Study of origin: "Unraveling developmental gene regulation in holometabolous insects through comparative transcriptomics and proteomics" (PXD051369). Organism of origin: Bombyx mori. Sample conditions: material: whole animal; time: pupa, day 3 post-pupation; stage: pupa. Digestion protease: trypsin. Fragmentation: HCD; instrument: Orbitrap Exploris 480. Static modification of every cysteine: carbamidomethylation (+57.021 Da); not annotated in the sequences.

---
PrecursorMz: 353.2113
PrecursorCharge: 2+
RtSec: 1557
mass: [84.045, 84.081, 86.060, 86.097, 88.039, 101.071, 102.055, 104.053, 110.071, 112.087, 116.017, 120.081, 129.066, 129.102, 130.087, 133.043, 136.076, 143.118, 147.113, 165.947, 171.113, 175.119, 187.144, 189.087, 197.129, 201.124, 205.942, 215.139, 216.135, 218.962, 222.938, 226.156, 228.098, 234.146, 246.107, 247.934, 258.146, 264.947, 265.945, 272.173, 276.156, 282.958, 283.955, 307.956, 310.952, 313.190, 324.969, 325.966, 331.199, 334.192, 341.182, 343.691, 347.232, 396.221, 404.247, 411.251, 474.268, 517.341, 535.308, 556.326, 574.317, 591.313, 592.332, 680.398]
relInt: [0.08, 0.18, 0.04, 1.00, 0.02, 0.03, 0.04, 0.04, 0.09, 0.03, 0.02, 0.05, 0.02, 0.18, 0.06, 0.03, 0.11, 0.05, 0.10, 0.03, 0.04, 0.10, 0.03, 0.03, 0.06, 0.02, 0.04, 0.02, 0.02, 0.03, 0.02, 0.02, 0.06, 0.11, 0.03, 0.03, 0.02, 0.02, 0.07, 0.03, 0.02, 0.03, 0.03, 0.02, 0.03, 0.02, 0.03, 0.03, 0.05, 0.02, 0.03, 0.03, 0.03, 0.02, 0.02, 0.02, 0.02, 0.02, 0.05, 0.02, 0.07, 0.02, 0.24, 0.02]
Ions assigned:
* 147.113 = y(1)
* 234.146 = y(2)
* 347.232 = y(3)
* 535.308 = y(5)
* 592.332 = y(6)
* 171.113 = b(2)
* 258.146 = b(3)
* 129.102 = y(1)-H2O
* 130.087 = y(1)-NH3
* 216.135 = y(2)-H2O
* 574.317 = y(6)-H2O
* 341.182 = b(4)-H2O
* 143.118 = a(2)
* 187.144 = internal-TI-CO
* 189.087 = internal-ST
* 197.129 = internal-TI-H2O
* 201.124 = internal-IS
* 215.139 = internal-TI
* 228.098 = internal-GST-H2O
* 246.107 = internal-GST
* 84.081 = imm(K-NH3)
* 86.097 = imm(L/I)
Suggested sequence: IGSTISK
Assignment confidence: very likely
Mods: none; Monoisotopic mass: 704.4069 Da; Precursor mass error: +1.7 ppm